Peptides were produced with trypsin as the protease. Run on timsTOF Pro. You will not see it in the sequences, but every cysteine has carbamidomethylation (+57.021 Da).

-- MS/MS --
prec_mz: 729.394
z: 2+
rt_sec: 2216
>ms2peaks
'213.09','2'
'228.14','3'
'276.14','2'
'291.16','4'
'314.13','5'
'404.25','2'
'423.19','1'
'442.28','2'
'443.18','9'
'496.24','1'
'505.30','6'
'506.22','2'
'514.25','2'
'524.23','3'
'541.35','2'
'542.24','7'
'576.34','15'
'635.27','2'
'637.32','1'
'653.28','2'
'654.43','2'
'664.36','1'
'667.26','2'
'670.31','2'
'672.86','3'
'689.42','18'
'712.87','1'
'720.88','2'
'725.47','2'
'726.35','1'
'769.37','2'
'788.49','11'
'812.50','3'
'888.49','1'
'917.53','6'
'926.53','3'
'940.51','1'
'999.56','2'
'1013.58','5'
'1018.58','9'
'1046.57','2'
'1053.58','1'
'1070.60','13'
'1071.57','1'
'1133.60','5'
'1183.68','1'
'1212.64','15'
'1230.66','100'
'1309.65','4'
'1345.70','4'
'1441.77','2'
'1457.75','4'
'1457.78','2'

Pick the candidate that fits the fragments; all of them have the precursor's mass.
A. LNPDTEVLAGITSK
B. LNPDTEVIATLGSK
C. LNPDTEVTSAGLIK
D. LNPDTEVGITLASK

B
Matching b and y ions: 12 for A, 14 for B, 10 for C and 10 for D.

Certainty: 0.99
Annotated peaks: 1230.66 (y12), 689.42 (y7), 1212.64 (y12-H2O), 576.34 (y6), 788.49 (y8), 443.18 (int PDTE), 1018.58 (y10), 542.24 (int PDTEV), 917.53 (y9), 505.30 (y5), 1133.60 (y11), 314.13 (int PDT), 291.16 (y3), 524.23 (b5-NH3), 228.14 (b2), 672.86 (y13^2+), 1457.78 (prec), 670.31 (b6), 404.25 (y4), 769.37 (b7), 653.28 (b6-NH3), 720.88 (prec-NH3^2+), 213.09 (int PD), 423.19 (b4-NH3)
Probable second peptide in the scan: GAFIGSNSALVAPVR, 2+, precursor 729.91. Ions: 276.14 (b3), 442.28 (y4), 541.35 (y5), 654.43 (y6), 725.47 (y7), 812.50 (y8), 1013.58 (y10), 1070.60 (y11), 1183.68 (y12)